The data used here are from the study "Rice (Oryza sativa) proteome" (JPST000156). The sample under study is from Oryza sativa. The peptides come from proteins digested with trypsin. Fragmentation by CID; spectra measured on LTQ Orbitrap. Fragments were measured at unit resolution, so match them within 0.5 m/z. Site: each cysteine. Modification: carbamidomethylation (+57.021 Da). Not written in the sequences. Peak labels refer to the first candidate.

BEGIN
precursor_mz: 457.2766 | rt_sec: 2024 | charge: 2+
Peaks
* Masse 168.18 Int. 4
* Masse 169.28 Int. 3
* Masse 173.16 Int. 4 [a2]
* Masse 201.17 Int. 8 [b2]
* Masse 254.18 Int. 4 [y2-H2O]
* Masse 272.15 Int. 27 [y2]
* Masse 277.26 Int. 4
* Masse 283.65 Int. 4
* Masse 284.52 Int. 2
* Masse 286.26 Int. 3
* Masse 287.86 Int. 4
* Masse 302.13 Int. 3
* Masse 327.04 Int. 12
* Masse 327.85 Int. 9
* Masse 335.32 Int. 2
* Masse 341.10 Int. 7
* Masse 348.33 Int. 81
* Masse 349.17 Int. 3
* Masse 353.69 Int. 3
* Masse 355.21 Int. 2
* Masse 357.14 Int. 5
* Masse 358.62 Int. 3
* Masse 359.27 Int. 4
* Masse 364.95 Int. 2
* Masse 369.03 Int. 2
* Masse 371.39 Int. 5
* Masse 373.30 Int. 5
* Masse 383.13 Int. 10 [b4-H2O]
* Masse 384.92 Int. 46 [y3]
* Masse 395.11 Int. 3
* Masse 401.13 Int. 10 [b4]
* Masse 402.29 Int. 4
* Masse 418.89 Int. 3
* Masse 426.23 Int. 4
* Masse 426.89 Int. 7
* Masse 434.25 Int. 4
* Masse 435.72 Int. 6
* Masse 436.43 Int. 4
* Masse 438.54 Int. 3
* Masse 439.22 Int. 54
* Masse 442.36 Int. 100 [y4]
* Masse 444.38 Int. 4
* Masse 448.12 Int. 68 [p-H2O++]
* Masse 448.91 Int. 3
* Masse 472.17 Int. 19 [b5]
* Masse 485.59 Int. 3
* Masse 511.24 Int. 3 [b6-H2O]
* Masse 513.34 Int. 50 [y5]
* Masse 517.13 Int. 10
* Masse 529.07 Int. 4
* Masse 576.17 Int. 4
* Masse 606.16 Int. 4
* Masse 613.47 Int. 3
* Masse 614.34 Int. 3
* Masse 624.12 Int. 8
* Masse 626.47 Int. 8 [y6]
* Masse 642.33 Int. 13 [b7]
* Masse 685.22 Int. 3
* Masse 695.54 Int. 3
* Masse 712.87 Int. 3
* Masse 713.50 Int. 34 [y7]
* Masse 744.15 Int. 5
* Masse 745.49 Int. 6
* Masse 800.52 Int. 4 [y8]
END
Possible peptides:
1. LSSLAGLPR	99%
Modified residues: none
Chemical formula: C40H72N12O12
Calculated mass: 912.5393 Da
Intensity explained: 55%
Bond coverage: 7 of 8
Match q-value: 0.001
Measured neutral mass: 912.539 Da
Order not fixed by the main ion series: P8-R9